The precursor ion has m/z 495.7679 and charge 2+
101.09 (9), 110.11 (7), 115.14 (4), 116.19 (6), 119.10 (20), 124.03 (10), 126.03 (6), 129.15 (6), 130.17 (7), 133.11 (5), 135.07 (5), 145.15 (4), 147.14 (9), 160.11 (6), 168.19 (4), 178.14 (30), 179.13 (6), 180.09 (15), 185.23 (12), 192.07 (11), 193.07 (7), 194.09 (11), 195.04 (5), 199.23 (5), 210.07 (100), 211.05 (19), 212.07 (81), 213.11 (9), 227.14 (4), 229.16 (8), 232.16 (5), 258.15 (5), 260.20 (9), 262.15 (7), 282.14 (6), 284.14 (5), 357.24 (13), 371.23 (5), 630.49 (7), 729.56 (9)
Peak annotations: 147.14: y1 | 260.20: y2 | 630.49: y5 | 729.56: y6 | 262.15: b2 | 129.15: y1-18 | 130.17: y1-17
Peptide call: TC[+57.0215]VEQILK (weak)
Neutral mass: 989.521 Da

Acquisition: The proteins had been digested by trypsin. Fragmentation used: HCD. Fragments were measured at unit resolution, so match them within 0.5 m/z.